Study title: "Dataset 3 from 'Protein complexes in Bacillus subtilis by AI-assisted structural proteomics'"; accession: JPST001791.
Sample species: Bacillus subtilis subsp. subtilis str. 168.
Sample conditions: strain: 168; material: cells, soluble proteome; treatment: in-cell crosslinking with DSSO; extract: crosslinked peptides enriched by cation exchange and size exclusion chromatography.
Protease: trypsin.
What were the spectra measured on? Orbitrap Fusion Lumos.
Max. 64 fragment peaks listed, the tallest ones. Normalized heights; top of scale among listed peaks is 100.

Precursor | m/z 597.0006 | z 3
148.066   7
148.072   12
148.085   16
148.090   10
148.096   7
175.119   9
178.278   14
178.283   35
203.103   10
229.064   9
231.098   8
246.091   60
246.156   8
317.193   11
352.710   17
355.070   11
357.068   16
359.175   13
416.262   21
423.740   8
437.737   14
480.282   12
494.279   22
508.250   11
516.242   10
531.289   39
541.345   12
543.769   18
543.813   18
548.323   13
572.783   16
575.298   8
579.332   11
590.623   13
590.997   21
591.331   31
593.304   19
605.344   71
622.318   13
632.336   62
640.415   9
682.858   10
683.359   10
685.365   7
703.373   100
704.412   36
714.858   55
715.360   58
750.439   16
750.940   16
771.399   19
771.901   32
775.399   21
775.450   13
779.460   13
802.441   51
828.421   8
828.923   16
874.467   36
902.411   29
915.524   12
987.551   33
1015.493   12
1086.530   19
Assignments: 175.119 -> y1; 246.156 -> y2; 317.193 -> y3; 416.262 -> y4; 437.737 -> b8^2; 494.279 -> b9^2; 516.242 -> b5-17; 531.289 -> y5; 543.813 -> b10^2; 579.332 -> b11^2; 590.997 -> precursor-18^3; 591.331 -> precursor-18^3 M+1; 632.336 -> y6; 685.365 -> y7-18; 703.373 -> y7; 775.399 -> b7; 802.441 -> y8; 874.467 -> b8; 915.524 -> y9; 987.551 -> b9
Hits:
1. FKEGAIEVLVATDVAAR, near certain
Mods: none; Intensity explained: 39%; Backbone bonds with an ion: 10 of 16; Protein: DEAD-box ATP-dependent RNA helicase CshA (cshA, P96614); Observed mass: 1787.980 Da; Stretches of unproven order: F1-E7